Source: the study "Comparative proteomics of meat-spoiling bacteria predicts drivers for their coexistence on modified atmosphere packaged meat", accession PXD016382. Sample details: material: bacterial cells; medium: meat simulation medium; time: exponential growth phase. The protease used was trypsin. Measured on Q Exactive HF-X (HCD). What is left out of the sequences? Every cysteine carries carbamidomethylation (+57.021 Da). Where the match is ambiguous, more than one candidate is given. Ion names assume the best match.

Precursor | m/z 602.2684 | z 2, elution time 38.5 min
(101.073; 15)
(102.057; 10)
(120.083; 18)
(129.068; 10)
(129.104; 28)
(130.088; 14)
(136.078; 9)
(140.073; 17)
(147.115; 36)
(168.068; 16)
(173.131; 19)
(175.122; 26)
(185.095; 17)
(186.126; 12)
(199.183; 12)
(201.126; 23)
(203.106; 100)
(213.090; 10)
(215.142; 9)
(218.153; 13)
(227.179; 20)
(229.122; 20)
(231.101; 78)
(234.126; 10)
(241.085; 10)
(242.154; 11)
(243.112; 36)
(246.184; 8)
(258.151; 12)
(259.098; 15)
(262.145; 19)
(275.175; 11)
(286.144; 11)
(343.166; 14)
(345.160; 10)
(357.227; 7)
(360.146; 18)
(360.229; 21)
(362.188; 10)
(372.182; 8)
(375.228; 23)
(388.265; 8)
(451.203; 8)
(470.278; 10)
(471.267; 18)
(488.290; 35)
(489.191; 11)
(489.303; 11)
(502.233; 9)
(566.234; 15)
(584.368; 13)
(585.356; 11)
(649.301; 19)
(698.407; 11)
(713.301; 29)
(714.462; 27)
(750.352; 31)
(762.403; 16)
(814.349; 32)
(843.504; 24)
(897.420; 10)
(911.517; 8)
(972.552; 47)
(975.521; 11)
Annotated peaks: y1 +R 175.122; y3 +EM(ox) 451.203; y4 +D 566.234; y5 +F 713.301; y6 +T 814.349; b2 +AG 129.068; b3 +N 243.112; y4-CH4SO 502.233; y5-CH4SO 649.301; y6-CH4SO 750.352; y7-CH4SO 897.420; a2 101.073; imm E 102.057; imm F 120.083
Proposed sequence: AGNFTFDEM(ox)R (99%)
Mass error: +16.3 ppm; Bond coverage: 7 of 9; Measured neutral mass: 1202.522 Da; Order not fixed by the main ion series: A1-G2, E8-M9